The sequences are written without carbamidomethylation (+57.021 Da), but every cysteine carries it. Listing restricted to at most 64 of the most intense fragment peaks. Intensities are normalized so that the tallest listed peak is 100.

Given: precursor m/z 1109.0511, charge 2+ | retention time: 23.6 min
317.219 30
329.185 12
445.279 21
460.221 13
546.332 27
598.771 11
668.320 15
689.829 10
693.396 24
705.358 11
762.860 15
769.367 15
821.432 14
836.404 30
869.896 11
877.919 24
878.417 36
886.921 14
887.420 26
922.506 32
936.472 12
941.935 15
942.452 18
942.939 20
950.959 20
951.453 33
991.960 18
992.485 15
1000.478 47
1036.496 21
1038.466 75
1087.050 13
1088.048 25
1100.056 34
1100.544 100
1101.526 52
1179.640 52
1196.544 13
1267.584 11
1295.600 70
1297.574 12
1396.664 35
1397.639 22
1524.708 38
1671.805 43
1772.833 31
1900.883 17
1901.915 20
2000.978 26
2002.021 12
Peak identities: 317.219: y3 +VAK; 445.279: y4 +Q; 546.332: y5 +T; 693.396: y6 +F; 922.506: y8 +TQ; 1179.640: y11 +SAV; 668.320: b5; 769.367: b6 +T; 1038.466: b9 +GPD; 1196.544: b11 +SA; 598.771: b11^2+; 1295.600: b12 +V; 1396.664: b13 +T; 1524.708: b14 +Q; 762.860: b14^2+; 1671.805: b15 +F; 836.404: b15^2+; 1772.833: b16 +T; 886.921: b16^2+; 1900.883: b17 +Q; 950.959: b17^2+; 1000.478: b18^2+ +V; 689.829: b13-18^2+; 877.919: b16-18^2+; 878.417: b16-17^2+; 941.935: b17-18^2+; 991.960: b18-17^2+; 1100.056: prec-18^2+; 1100.544: prec-17^2+; 329.185: internal VTQ; 887.420: b16^2+ iso1; 951.453: b17^2+ iso1
Possible sequences:
- RYGYQTGPDSAVTQFTQVAK	very strong
Elemental formula: C98H149N27O32 | Precursor error: +0.7 ppm | Backbone bonds with an ion: 11 of 19 | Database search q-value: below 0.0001 | Observed mass: 2216.088 Da | Residues whose order the peaks leave open: R1-Q5, G7-D9, S10-A11, A19-K20

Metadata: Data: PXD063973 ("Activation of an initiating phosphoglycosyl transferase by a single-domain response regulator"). Taxonomy: Myxococcus xanthus DK 1622. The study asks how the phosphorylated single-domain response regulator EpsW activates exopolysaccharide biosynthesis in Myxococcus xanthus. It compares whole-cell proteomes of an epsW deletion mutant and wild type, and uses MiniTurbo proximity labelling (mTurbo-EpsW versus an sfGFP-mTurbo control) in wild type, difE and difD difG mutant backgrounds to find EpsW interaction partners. Digestion of the proteins employed trypsin. Which instrument and fragmentation? Orbitrap Exploris 480 and HCD.